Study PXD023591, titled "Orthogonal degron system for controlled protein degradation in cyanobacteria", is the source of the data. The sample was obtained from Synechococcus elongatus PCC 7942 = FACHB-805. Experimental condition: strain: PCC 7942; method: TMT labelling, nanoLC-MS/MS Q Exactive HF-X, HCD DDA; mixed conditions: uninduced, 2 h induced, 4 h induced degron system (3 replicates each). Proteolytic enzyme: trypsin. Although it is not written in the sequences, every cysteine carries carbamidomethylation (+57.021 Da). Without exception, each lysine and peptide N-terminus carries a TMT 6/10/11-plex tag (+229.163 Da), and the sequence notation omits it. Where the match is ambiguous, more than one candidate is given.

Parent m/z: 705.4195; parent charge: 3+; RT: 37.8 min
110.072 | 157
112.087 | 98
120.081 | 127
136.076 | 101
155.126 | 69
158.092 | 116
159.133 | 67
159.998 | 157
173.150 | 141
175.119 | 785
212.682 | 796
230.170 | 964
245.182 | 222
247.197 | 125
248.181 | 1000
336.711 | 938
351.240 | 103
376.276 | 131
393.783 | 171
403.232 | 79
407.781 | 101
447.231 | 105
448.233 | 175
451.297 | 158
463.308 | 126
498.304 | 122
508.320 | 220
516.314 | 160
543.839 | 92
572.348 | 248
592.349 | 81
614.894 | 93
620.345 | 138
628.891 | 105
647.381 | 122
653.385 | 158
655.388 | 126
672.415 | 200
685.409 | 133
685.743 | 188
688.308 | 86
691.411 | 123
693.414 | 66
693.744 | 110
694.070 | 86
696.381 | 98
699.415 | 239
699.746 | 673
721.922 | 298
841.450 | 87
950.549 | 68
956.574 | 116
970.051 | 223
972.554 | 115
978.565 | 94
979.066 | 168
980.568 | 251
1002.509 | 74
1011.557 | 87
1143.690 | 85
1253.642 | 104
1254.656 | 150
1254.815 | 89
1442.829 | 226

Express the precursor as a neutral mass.
It comes to 2113.237 Da, via (m/z − 1.00728) × 3.

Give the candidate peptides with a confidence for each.
KNLSNAGIADIRVER
Confidence: very strong
Runners-up: -

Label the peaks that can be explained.
mz,ion
175.119,y1
403.232,y3
672.415,y5
336.711,y5^2
351.240,b2^2
407.781,b3^2
451.297,b4^2
508.320,b5^2
543.839,b6^2
1143.690,b7
572.348,b7^2
628.891,b8^2
1442.829,b10
721.922,b10^2
158.092,y1-NH3
655.388,y5-NH3
841.450,y7-NH3
1011.557,y9-NH3
699.415,precursor-H2O^3
699.746,precursor-NH3^3
498.304,internal IRVE
112.087,immonium R-NH3
230.170,tag ion

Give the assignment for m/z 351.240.
You are looking at b2^2 at m/z 351.240, which corresponds to the first 2 residues (KN), charge 2+.

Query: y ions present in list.
y1, y3 and y5.

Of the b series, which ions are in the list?
b2, b3, b4, b5, b6, b7, b8 and b10.